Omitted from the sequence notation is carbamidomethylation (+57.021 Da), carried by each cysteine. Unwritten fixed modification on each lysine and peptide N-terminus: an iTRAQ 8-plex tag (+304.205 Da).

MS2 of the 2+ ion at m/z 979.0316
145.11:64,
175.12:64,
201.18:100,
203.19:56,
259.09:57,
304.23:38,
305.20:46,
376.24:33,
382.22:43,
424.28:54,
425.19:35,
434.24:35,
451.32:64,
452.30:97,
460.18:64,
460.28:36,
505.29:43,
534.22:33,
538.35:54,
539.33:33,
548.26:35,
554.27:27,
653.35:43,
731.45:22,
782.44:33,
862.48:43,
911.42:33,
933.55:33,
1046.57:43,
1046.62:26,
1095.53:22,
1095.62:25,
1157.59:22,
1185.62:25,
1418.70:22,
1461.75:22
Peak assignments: y1 at 175.12; y4 at 460.28; y7 at 731.45; y8 at 862.48; y10 at 1046.62; y13 at 1418.70; b3 at 653.35; a1 at 424.28
Best match: FSNEEIAMATVTALR
Confidence: 0.99
Runners-up: none
PTMs: only the fixed ones
Molecular formula: C78[13C]7H141N22[15N]O27S
Monoisotopic mass: 1956.0293 Da
Bonds covered: 7 of 14
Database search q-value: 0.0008
Stretches of unproven order: F1-S2, I6-A7, A9-V11, T12-L14

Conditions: The sample comes from Rattus norvegicus. Recorded for this sample: strain: Sprague-Dawley; material: whole brain tissue; time: 24 h after surgery; mixed groups: cecal ligation and puncture sepsis and sham surgery. Enzymatic digestion was performed using trypsin. Measurements were performed with TripleTOF 5600 as the instrument.